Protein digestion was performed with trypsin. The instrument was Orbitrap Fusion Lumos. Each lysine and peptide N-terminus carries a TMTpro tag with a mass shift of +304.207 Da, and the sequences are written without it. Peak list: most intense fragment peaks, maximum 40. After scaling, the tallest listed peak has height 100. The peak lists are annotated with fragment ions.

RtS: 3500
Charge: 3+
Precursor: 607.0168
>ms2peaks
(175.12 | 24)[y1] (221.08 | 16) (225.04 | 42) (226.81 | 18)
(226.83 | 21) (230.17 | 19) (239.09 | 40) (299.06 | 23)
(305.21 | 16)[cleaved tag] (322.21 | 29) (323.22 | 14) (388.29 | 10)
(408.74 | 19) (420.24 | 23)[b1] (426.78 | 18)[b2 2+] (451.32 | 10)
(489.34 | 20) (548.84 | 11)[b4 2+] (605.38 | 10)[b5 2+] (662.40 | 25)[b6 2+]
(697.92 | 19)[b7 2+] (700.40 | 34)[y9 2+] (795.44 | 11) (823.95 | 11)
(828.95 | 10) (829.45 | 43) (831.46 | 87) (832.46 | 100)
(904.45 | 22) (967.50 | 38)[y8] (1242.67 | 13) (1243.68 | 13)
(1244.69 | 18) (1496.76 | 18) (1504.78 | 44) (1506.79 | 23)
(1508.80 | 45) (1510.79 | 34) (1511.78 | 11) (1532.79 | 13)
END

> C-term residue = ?
The residue is arginine (R).

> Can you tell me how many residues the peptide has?
10 residues long.

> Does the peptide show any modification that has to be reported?
No.

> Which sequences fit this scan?
DKPFLNAYSR
Est. probability: 99%

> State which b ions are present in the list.
b1, b2, b4, b5, b6 and b7.

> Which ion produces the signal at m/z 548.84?
m/z 548.84, ion b4 2+, the first 4 residues (DKPF), charge 2+.